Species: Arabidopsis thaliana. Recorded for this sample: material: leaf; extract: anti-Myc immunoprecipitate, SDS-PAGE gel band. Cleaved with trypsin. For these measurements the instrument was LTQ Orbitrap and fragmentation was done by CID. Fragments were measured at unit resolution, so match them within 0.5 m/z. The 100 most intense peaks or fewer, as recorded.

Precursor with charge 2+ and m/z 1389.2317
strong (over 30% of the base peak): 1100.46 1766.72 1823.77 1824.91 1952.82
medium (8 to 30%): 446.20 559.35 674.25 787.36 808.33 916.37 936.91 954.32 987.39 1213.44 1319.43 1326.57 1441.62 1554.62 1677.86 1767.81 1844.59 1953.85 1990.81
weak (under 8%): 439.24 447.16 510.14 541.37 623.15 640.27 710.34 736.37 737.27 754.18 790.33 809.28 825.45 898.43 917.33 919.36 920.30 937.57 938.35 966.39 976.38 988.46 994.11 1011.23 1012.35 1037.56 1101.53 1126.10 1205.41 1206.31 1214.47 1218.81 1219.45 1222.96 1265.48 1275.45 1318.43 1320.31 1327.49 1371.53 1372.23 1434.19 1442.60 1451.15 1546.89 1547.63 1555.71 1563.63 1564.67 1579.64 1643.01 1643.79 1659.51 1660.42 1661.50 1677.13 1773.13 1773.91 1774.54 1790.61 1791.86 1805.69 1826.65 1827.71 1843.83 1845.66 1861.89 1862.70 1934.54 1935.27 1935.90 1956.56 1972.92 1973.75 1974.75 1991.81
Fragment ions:
446.20 y(4)
559.35 y(5) +L
674.25 y(6) +D
787.36 y(7) +I
916.37 y(8) +E
987.39 y(9) +A
1100.46 y(10) +L
1213.44 y(11) +I
1326.57 y(12) +I
1441.62 y(13) +D
1554.62 y(14) +I
1766.72 y(16) +PD
1823.77 y(17) +G
1952.82 y(18) +E
640.27 b(6)
754.18 b(7) +N
825.45 b(8) +A
954.32 b(9) +E
1011.23 b(10) +G
1564.67 b(15)
1677.86 b(16) +I
1861.89 b(18) +LA
1990.81 b(19) +E
898.43 y(8)-H2O
1935.90 y(18)-NH3
439.24 b(4)-NH3
510.14 b(5)-NH3
623.15 b(6)-NH3
736.37 b(7)-H2O
808.33 b(8)-NH3
1205.41 b(12)-H2O
1318.43 b(13)-H2O
1319.43 b(13)-NH3
1547.63 b(15)-NH3
1843.83 b(18)-H2O
1972.92 b(19)-H2O
1973.75 b(19)-NH3
447.16 y(4) isotope
809.28 b(8)-NH3 isotope
917.33 y(8) isotope
988.46 y(9) isotope
1101.53 y(10) isotope
1214.47 y(11) isotope
1320.31 b(13)-NH3 isotope
1327.49 y(12) isotope
1442.60 y(13) isotope
1555.71 y(14) isotope
1767.81 y(16) isotope
1824.91 y(17) isotope
1862.70 b(18) isotope
1953.85 y(18) isotope
1974.75 b(19)-NH3 isotope
1991.81 b(19) isotope
Potential peptides:
  QVIDALNAEGPDIDIILAEIDLPMAK (almost certain, 99%)
Modified residues: none
Monoisotopic mass: 2776.4568 Da
Precursor mass error: -2.9 ppm
Bond coverage: 16 of 25
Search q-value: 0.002
Observed mass: 2776.449 Da
Stretches of unproven order: Q1-L6, P11-D12, P23-K26